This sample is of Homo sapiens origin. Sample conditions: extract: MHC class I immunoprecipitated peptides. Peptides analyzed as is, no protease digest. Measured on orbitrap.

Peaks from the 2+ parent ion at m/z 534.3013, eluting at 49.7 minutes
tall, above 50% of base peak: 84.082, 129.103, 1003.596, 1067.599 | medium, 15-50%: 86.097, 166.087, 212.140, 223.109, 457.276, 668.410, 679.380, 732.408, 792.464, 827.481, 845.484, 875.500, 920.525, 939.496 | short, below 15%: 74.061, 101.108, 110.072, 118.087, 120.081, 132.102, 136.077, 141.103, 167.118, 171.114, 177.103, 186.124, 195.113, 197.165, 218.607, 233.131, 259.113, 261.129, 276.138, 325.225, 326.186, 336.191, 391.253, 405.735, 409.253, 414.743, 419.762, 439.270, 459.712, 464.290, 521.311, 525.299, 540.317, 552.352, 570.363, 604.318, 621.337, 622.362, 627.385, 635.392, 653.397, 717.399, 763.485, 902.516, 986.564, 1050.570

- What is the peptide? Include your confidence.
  {"KM(ox)LGTGKLGF": "very strong"}

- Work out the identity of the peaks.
  m/z 74.061: immonium T
m/z 84.082: immonium K-NH3
m/z 86.097: immonium L/I
m/z 101.108: a1
m/z 120.081: immonium F
m/z 166.087: y1
m/z 212.140: b2-CH4SO
m/z 223.109: y2
m/z 259.113: b2-NH3
m/z 276.138: b2
m/z 325.225: b3-CH4SO
m/z 336.191: y3
m/z 414.743: b8-NH3++
m/z 464.290: y4
m/z 521.311: y5
m/z 525.299: prec-H2O++
m/z 540.317: b6-CH4SO
m/z 604.318: b6
m/z 622.362: y6
m/z 668.410: b7-CH4SO
m/z 679.380: y7
m/z 732.408: b7
m/z 792.464: y8
m/z 827.481: b8-H2O
m/z 845.484: b8
m/z 875.500: y9-CH4SO
m/z 902.516: b9
m/z 939.496: y9
m/z 1067.599: prec

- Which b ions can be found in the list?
  b2, b6, b7, b8 and b9.

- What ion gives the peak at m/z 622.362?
  It is y6 at m/z 622.362: the last 6 residues (TGKLGF), charge 1+.

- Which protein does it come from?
  C-Jun-amino-terminal kinase-interacting protein 3 (MAPK8IP3, Q9UPT6), residues 1133 to 1142; it is shared, with other genes numbering 1.

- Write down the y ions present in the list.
  y1, y2, y3, y4, y5, y6, y7, y8 and y9.